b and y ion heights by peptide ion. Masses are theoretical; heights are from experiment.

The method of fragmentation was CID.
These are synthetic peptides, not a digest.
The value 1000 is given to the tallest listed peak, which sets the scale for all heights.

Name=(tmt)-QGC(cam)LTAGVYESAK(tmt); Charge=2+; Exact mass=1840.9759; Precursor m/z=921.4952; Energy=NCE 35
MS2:
(358.229, 200) <b1>;
(376.276, 410) <y1>;
(415.250, 120) <b2>;
(447.313, 140) <y2>;
(534.345, 740) <y3>;
(575.281, 400) <b3>;
(634.358, 10) <y10++>;
(663.387, 340) <y4>;
(688.365, 420) <b4>;
(742.884, 10) <y12++>;
(789.413, 600) <b5>;
(826.451, 1000) <y5>;
(860.450, 580) <b6>;
(925.519, 20) <y6>;
(982.541, 940) <y7>;
(1016.540, 870) <b8>;
(1053.578, 670) <y8>;
(1154.625, 770) <y9>;
(1179.603, 360) <b9>;
(1267.710, 250) <y10>;
(1308.646, 700) <b10>;
(1395.678, 230) <b11>;
(1427.740, 130) <y11>;
(1466.715, 330) <b12>;
(1484.762, 660) <y12>
END

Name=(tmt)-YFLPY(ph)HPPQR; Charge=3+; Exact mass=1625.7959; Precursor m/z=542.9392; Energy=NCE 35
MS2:
(175.119, 70) <y1>;
(249.145, 90) <y4++>;
(303.178, 10) <y2>;
(317.675, 60) <y5++>;
(393.234, 110) <b1>;
(400.230, 130) <y3>;
(439.189, 10) <y6++>;
(487.716, 380) <y7++>;
(497.283, 1000) <y4>;
(565.767, 400) <b6++>;
(614.294, 20) <b7++>;
(634.342, 70) <y5>;
(653.386, 500) <b3>;
(726.849, 100) <b9++>;
(750.439, 20) <b4>;
(877.372, 30) <y6>;
(974.424, 50) <y7>;
(993.468, 170) <b5>;
(1130.527, 40) <b6>
END

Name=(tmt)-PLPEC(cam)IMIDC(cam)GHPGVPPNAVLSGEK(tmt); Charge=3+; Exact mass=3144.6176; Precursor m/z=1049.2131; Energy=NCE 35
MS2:
(376.276, 90) <y1>;
(440.307, 60) <b2>;
(505.318, 30) <y2>;
(562.340, 70) <y3>;
(572.332, 20) <y9++>;
(620.859, 370) <y10++>;
(649.372, 90) <y4>;
(666.402, 40) <b4>;
(670.393, 10) <y11++>;
(698.904, 20) <y12++>;
(747.430, 200) <y13++>;
(762.456, 130) <y5>;
(826.433, 190) <b5>;
(844.470, 30) <y15++>;
(861.524, 70) <y6>;
(875.420, 30) <b13++>;
(903.931, 270) <b14++>;
(924.485, 130) <y16++>;
(932.561, 70) <y7>;
(939.517, 650) <b6>;
(953.465, 840) <b15++>;
(981.999, 20) <y17++>;
(1001.991, 40) <b16++>;
(1038.541, 10) <y18++>;
(1070.558, 80) <b7>;
(1104.061, 20) <y19++>;
(1107.539, 30) <b18++>;
(1143.057, 20) <b19++>;
(1143.657, 90) <y9>;
(1160.603, 20) <y20++>;
(1183.642, 90) <b8>;
(1192.592, 30) <b20++>;
(1240.710, 1000) <y10>;
(1249.134, 30) <b21++>;
(1292.650, 20) <b22++>;
(1298.669, 170) <b9>;
(1305.140, 10) <y22++>;
(1321.161, 10) <b23++>;
(1339.778, 40) <y11>;
(1353.666, 100) <y23++>;
(1385.682, 50) <b24++>;
(1396.800, 40) <y12>;
(1458.699, 60) <b10>;
(1493.853, 260) <y13>;
(1515.721, 110) <b11>;
(1652.780, 110) <b12>;
(1905.922, 40) <b15>
END

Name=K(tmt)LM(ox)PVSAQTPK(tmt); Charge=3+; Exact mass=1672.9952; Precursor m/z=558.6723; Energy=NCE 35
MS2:
(237.168, 18) <y2++>;
(287.692, 18) <y3++>;
(351.721, 36) <y4++>;
(376.276, 218) <y1>;
(387.240, 36) <y5++>;
(407.757, 218) <b5++>;
(430.756, 91) <y6++>;
(451.273, 146) <b6++>;
(471.349, 109) <b2>;
(473.328, 691) <y2>;
(480.290, 164) <y7++>;
(486.791, 291) <b7++>;
(528.816, 236) <y8++>;
(550.820, 655) <b8++>;
(574.376, 127) <y3>;
(601.344, 1000) <b9++>;
(602.334, 146) <y9++>;
(618.385, 146) <b3>;
(649.871, 18) <b10++>;
(658.876, 91) <y10++>;
(702.435, 164) <y4>;
(715.437, 36) <b4>;
(773.472, 91) <y5>;
(814.506, 36) <b5>;
(860.504, 91) <y6>;
(901.538, 18) <b6>;
(959.572, 36) <y7>;
(972.575, 36) <b7>
END

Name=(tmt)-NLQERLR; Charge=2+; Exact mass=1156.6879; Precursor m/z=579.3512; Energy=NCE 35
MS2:
(175.119, 111) <y1>;
(288.203, 264) <y2>;
(344.213, 236) <b1>;
(407.748, 42) <y6++>;
(435.753, 194) <b5++>;
(444.304, 1000) <y3>;
(457.297, 167) <b2>;
(492.295, 236) <b6++>;
(573.347, 194) <y4>;
(585.356, 194) <b3>;
(701.405, 83) <y5>;
(714.398, 903) <b4>;
(814.489, 125) <y6>;
(870.500, 167) <b5>;
(983.584, 306) <b6>
END

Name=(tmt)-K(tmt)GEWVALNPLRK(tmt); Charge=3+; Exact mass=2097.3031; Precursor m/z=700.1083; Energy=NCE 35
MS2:
(371.760, 62) <y4++>;
(376.276, 225) <y1>;
(387.250, 112) <b3++>;
(428.782, 38) <y5++>;
(480.289, 175) <b4++>;
(485.324, 38) <y6++>;
(520.843, 38) <y7++>;
(529.824, 325) <b5++>;
(532.377, 25) <y2>;
(565.342, 387) <b6++>;
(570.377, 50) <y8++>;
(587.428, 112) <b1>;
(621.884, 188) <b7++>;
(644.450, 50) <b2>;
(645.461, 38) <y3>;
(663.416, 288) <y9++>;
(678.906, 1000) <b8++>;
(727.938, 50) <y10++>;
(742.514, 125) <y4>;
(756.448, 200) <y11++>;
(773.492, 112) <b3>;
(783.974, 38) <b10++>;
(856.557, 88) <y5>;
(862.025, 188) <b11++>;
(959.571, 50) <b4>;
(969.641, 88) <y6>;
(1040.678, 75) <y7>;
(1058.640, 38) <b5>;
(1129.677, 50) <b6>;
(1139.746, 25) <y8>;
(1242.761, 88) <b7>;
(1325.826, 25) <y9>;
(1356.804, 62) <b8>;
(1511.890, 25) <y11>
END

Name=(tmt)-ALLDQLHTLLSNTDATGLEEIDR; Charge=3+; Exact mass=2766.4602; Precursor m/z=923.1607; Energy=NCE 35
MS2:
(290.146, 20) <y2>;
(301.207, 20) <b1>;
(403.230, 70) <y3>;
(414.291, 40) <b2>;
(502.256, 30) <y9++>;
(510.806, 460) <b7++>;
(527.375, 50) <b3>;
(532.273, 180) <y4>;
(561.329, 700) <b8++>;
(610.294, 80) <y11++>;
(617.871, 790) <b9++>;
(642.402, 420) <b4>;
(661.315, 190) <y5>;
(667.315, 30) <y12++>;
(674.414, 1000) <b10++>;
(710.831, 20) <y13++>;
(717.930, 280) <b11++>;
(767.373, 50) <y14++>;
(770.461, 240) <b5>;
(774.399, 210) <y6>;
(774.951, 260) <b12++>;
(823.915, 10) <y15++>;
(825.475, 280) <b13++>;
(831.421, 340) <y7>;
(874.439, 290) <y16++>;
(882.988, 390) <b14++>;
(883.545, 850) <b6>;
(932.468, 210) <y8>;
(942.969, 50) <y17++>;
(969.031, 250) <b16++>;
(997.541, 110) <b17++>;
(999.511, 30) <y18++>;
(1003.505, 410) <y9>;
(1020.604, 110) <b7>;
(1054.083, 210) <b18++>;
(1063.540, 80) <y19++>;
(1118.532, 560) <y10>;
(1121.652, 40) <b8>;
(1177.595, 20) <y21++>;
(1183.126, 140) <b20++>;
(1219.580, 220) <y11>;
(1234.736, 40) <b9>;
(1239.668, 140) <b21++>;
(1297.182, 300) <b22++>;
(1333.623, 290) <y12>;
(1347.820, 50) <b10>;
(1420.655, 650) <y13>;
(1533.739, 320) <y14>;
(1646.823, 110) <y15>;
(1649.942, 10) <b13>;
(1747.871, 80) <y16>
END

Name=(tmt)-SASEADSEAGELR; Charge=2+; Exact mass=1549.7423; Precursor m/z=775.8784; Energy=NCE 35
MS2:
(288.203, 230) <y2>;
(317.202, 70) <b1>;
(388.239, 60) <b2>;
(474.267, 30) <y4>;
(475.271, 60) <b3>;
(545.304, 340) <y5>;
(604.314, 240) <b4>;
(674.347, 40) <y6>;
(675.351, 110) <b5>;
(761.379, 1000) <y7>;
(790.378, 840) <b6>;
(876.406, 60) <y8>;
(877.410, 80) <b7>;
(947.443, 200) <y9>;
(1006.453, 270) <b8>;
(1076.485, 60) <y10>;
(1077.490, 110) <b9>;
(1134.511, 50) <b10>;
(1163.517, 110) <y11>;
(1234.555, 90) <y12>;
(1263.554, 330) <b11>;
(1376.638, 80) <b12>
END

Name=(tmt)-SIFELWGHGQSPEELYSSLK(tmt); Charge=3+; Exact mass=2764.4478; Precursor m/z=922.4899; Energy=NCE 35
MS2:
(317.202, 30) <b1>;
(376.276, 360) <y1>;
(430.286, 80) <b2>;
(470.289, 10) <y6++>;
(489.360, 210) <y2>;
(534.811, 20) <y7++>;
(576.392, 240) <y3>;
(577.355, 110) <b3>;
(599.332, 20) <y8++>;
(647.858, 50) <y9++>;
(663.424, 620) <y4>;
(691.374, 20) <y10++>;
(692.864, 30) <b10++>;
(706.397, 370) <b4>;
(736.380, 30) <b11++>;
(755.404, 40) <y11++>;
(783.914, 70) <y12++>;
(784.907, 70) <b12++>;
(819.481, 420) <b5>;
(826.487, 760) <y5>;
(849.428, 240) <b13++>;
(880.954, 280) <y14++>;
(913.949, 80) <b14++>;
(939.571, 360) <y6>;
(970.491, 450) <b15++>;
(973.994, 70) <y15++>;
(1005.561, 340) <b6>;
(1052.023, 510) <b16++>;
(1062.582, 550) <b7>;
(1068.614, 230) <y7>;
(1095.539, 100) <b17++>;
(1139.055, 130) <b18++>;
(1168.592, 30) <y18++>;
(1195.597, 130) <b19++>;
(1197.656, 90) <y8>;
(1199.641, 260) <b8>;
(1225.134, 30) <y19++>;
(1256.662, 80) <b9>;
(1294.709, 1000) <y9>;
(1381.741, 400) <y10>;
(1384.721, 100) <b10>;
(1471.753, 90) <b11>;
(1509.800, 70) <y11>;
(1566.821, 190) <y12>;
(1568.806, 20) <b12>;
(1760.902, 20) <y14>
END